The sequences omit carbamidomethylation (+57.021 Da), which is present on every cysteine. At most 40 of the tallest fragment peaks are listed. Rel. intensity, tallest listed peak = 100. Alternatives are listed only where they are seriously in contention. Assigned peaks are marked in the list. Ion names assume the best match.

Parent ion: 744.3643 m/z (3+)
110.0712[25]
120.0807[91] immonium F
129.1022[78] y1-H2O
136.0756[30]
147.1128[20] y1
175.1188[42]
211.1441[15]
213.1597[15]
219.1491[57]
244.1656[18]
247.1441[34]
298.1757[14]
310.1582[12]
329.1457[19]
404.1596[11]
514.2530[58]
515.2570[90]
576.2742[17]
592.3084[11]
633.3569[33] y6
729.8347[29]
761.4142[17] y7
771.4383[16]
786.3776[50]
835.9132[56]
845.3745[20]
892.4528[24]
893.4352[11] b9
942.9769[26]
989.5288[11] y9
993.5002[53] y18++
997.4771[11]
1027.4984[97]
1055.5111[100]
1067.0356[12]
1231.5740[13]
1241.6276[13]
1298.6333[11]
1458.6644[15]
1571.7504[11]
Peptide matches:
#1 ASSSLDGFKDSFDLQGQSTLK: good, 90%
Modified residues: none; Elemental formula: C96H151N25O36; Monoisotopic mass: 2230.0754 Da; Precursor error: -1.9 ppm; Matched intensity: 24%; Cleavages seen: 6 of 20; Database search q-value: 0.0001; Protein match: Synaptojanin-1 (SYNJ1, O43426); Measured neutral mass: 2230.071 Da

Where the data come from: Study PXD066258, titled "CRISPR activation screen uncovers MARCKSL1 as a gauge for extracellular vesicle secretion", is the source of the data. Organism: Homo sapiens. Proteins were cut into peptides with trypsin. Precursors were fragmented using HCD.